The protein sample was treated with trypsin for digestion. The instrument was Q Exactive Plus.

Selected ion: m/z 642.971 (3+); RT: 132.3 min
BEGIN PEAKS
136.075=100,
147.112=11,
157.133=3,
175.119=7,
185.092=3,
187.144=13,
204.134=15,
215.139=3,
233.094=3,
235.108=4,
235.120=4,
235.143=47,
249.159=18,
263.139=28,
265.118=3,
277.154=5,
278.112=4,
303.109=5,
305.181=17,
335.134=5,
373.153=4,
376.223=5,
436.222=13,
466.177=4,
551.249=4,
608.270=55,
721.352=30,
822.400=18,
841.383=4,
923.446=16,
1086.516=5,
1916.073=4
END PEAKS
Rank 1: VYIYNGMYTTLGDMTGK [0.99]
Mods: none; Explained intensity: 94%; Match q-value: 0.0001; Order taken from the database: V1-Y2, Y4-M7
Annotation: imm Y (136.075), y6 (608.270), a2 (235.143), y7 (721.352), b2 (263.139), y8 (822.400), int(YI-CO) (249.159), y3 (305.181), y9 (923.446), y2 (204.134), int(TL-CO) (187.144), y4 (436.222), y1 (147.112), b3 (376.223), int(YNG) (335.134), y10 (1086.516), int(NGM) (303.109), int(YI) (277.154), int(YNGM) (466.177), y5 (551.249), int(YN) (278.112), b7 (841.383), int(MT) (233.094), int(TL) (215.139), int(YT) (265.118)